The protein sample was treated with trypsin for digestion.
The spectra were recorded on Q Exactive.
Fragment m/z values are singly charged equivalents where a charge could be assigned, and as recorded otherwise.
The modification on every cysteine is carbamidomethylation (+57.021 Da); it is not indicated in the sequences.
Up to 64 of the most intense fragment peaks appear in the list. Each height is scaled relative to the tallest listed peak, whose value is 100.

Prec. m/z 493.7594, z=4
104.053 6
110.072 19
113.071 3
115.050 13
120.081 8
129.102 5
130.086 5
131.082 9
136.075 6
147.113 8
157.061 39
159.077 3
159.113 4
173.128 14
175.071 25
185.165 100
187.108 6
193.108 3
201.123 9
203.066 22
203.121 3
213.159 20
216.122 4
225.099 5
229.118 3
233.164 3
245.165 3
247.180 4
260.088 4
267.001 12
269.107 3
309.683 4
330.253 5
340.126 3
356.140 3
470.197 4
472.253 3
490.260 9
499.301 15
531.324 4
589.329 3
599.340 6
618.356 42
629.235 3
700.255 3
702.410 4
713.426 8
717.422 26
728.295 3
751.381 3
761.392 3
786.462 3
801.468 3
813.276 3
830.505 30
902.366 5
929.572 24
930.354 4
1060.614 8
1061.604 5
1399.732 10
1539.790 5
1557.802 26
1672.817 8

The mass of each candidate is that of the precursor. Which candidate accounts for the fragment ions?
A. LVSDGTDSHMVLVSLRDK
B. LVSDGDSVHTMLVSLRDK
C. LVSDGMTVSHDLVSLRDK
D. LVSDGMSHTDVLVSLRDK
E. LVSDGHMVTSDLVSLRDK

Option A, LVSDGTDSHMVLVSLRDK.

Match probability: 99%
Fragment ions: M immonium = 104.053, H immonium = 110.072, y1-H2O = 129.102, y1-NH3 = 130.086, int GT-CO = 131.082, y1 = 147.113, int GT = 159.077, int VS-CO = 159.113, int SL-CO = 173.128, int SD-CO = 175.071, a2 = 185.165, int VS = 187.108, int SL = 201.123, int SD = 203.066, b2 = 213.159, int SH = 225.099, int SDG = 260.088, int HM = 269.107, y5 2+ = 309.683, int DSH = 340.126, int SHM = 356.140, int SLRD = 472.253, y4 = 531.324, y10 2+ = 599.340, y5 = 618.356, y6 = 717.422, y7 = 830.505, y8 = 929.572, y9 = 1060.614, y12 = 1399.732, y14-H2O = 1539.790, y14 = 1557.802, y15 = 1672.817